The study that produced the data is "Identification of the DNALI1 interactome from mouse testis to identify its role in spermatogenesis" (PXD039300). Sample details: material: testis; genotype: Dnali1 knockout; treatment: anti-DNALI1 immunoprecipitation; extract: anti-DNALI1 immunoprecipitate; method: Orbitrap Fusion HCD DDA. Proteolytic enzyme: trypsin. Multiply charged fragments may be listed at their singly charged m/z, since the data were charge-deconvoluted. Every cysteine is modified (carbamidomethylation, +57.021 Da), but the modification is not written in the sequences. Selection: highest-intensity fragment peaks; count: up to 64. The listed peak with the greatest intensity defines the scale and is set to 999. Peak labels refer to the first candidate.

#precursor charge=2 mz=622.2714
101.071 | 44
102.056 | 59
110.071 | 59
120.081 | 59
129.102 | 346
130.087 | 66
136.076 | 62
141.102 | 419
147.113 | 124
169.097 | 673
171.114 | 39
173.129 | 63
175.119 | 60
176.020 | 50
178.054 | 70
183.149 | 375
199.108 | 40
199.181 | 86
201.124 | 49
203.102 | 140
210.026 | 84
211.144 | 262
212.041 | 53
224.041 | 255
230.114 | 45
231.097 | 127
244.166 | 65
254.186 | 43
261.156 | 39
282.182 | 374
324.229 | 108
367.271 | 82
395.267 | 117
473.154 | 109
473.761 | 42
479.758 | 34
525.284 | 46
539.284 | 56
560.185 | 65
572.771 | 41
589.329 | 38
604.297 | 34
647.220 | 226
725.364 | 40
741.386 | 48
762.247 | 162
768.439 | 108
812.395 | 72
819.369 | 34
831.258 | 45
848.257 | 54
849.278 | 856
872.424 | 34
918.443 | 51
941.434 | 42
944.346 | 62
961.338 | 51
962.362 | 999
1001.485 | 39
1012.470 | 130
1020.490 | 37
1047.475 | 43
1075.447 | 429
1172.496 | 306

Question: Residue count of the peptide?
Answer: Residue count: 11.

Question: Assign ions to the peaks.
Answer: 147.113: y1, 261.156: y2, 962.362: y8, 1075.447: y9, 1172.496: y10, 169.097: b2, 282.182: b3, 129.102: y1-H2O, 130.087: y1-NH3, 141.102: a2, 254.186: a3, 171.114: internal-LG, 183.149: internal-PL-CO, 211.144: internal-PL, 136.076: imm(Y)

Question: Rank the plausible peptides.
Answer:
  APLGSSYM(ox)CNK (90%)